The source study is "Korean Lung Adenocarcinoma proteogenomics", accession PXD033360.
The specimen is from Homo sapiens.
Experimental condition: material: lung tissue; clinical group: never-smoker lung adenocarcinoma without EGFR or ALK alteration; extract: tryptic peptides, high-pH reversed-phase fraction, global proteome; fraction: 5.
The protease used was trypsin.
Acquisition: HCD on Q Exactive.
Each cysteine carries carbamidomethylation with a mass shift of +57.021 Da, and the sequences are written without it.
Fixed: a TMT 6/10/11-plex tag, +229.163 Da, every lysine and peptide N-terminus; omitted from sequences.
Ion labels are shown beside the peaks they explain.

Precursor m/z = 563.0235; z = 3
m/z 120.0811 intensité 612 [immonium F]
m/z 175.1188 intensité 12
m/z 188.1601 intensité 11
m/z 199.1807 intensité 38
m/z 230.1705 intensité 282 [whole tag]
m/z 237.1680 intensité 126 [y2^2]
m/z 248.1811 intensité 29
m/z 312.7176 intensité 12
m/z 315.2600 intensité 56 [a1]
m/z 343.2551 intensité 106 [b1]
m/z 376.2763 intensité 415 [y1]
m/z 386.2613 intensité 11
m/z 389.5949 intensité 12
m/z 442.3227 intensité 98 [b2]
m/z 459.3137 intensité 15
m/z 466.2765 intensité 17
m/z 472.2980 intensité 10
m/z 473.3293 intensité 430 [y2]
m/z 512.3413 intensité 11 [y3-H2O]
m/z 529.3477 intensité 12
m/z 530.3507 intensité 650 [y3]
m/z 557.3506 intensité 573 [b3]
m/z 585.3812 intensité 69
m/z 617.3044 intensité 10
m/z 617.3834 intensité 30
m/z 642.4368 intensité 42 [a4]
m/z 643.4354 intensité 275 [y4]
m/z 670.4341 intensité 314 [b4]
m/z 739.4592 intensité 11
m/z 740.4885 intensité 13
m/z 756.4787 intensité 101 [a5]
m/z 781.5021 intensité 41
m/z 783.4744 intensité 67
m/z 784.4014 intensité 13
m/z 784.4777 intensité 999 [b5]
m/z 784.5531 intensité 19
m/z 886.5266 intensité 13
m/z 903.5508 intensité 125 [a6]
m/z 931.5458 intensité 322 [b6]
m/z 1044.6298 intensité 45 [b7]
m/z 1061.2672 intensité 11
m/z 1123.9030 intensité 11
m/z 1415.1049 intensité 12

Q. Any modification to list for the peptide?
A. No, none.

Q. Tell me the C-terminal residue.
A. The residue is lysine (K).

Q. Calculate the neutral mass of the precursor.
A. 1686.049 Da; that is (m/z − 1.00728) times 3.

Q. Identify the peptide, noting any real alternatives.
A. IVDLNFLIGPK
Confidence: almost certain, 99%